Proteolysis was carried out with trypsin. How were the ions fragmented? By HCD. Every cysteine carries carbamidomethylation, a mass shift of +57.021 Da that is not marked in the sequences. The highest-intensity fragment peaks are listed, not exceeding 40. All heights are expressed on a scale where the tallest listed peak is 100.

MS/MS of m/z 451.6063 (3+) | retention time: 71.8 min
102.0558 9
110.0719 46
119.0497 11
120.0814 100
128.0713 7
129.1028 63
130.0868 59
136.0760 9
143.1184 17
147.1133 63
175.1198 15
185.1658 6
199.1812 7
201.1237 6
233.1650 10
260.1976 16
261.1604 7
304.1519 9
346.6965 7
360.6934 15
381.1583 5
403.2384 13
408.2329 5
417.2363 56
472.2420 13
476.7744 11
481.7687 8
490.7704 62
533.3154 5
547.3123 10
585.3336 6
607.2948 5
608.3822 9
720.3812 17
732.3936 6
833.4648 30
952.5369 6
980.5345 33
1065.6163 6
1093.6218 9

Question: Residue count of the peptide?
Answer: Residues: 11.

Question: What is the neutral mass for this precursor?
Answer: Evaluating 3 × (m/z − 1.00728) gives 1351.797 Da.

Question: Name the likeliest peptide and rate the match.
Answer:
  HSRPEIIFLLK, 0.99

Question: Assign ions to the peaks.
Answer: imm(E) (102.0558), imm(H) (110.0719), imm(F) (120.0814), y1-H2O+ (129.1028), y1-NH3+ (130.0868), y1+ (147.1133), internal IF-CO (233.1650), y2+ (260.1976), internal IF (261.1604), b5++ (304.1519), b6++ (360.6934), b7-H2O++ (408.2329), b7++ (417.2363), b8-H2O++ (481.7687), b8++ (490.7704), b9++ (547.3123), b5+ (607.2948), y10++ (608.3822), b6+ (720.3812), b7+ (833.4648), a8+ (952.5369), b8+ (980.5345), a9+ (1065.6163), b9+ (1093.6218)

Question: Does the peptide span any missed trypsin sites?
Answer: Count: 0.

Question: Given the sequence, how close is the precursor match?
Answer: Compared with the calculated m/z (451.6065), the error amounts to -0.4 ppm.